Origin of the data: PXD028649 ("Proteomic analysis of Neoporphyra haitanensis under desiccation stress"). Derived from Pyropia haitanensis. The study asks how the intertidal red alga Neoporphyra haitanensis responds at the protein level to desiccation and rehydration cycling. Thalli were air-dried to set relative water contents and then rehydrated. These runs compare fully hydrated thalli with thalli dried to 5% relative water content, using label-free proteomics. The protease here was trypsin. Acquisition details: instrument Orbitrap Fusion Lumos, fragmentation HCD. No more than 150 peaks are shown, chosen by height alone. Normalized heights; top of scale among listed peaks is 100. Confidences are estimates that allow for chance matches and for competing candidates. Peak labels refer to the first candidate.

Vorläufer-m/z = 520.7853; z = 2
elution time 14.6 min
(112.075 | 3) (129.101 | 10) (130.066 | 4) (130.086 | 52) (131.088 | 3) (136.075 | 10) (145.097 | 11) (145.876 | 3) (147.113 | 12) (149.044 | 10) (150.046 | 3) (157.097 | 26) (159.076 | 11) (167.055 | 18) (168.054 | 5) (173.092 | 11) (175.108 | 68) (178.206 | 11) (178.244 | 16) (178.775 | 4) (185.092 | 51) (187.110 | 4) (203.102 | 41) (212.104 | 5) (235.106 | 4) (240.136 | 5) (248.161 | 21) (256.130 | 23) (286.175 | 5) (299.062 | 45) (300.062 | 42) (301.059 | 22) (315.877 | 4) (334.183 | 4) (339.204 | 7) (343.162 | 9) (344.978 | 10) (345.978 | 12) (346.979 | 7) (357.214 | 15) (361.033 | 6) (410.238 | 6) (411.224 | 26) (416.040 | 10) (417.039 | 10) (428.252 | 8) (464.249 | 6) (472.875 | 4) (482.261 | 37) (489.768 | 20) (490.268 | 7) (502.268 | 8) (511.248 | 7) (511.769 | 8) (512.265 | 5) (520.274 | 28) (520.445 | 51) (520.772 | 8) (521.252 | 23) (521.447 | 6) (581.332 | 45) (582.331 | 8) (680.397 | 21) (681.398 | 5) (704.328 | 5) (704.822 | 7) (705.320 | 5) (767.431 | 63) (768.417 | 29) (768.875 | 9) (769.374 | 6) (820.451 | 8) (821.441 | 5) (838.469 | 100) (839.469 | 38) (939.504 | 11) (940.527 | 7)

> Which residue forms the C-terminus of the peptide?
K (lysine).

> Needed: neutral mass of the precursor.
The neutral mass is 1039.556 Da, from (m/z − 1.00728) × 2.

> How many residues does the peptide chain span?
Its length is 10 residues.

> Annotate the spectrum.
y1 +K = 147.113 | y2 +T = 248.161 | y3 +Y = 411.224 | y4 +A = 482.261 | y5 +V = 581.332 | y6 +V = 680.397 | y7 +S = 767.431 | y8 +A = 838.469 | b2 +TT = 203.102 | y1-H2O = 129.101 | y1-NH3 = 130.086 | y4-H2O = 464.249 | y8-H2O = 820.451 | y8-NH3 = 821.441 | b2-H2O = 185.092 | b3-H2O = 256.130 | b4-H2O = 343.162 | a2 = 175.108 | internal-TA-CO = 145.097 | internal-AS = 159.076 | internal-TA = 173.092 | internal-SV = 187.110 | internal-AY = 235.106 | internal-SVV = 286.175 | internal-ASVV = 357.214 | imm Y = 136.075 | y1-NH3 M+1 = 131.088 | y5 M+1 = 582.331 | y6 M+1 = 681.398 | y8 M+1 = 839.469

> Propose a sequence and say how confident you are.
TTASVVAYTK (99%)

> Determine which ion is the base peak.
Ion: y8. m/z: 838.469. Corresponds to the last 8 residues (ASVVAYTK), charge 1+.

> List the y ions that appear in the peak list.
y1, y2, y3, y4, y5, y6, y7 and y8.

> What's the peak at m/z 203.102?
The ion b2 accounts for m/z 203.102: the first 2 residues (TT), charge 1+.

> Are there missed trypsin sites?
No.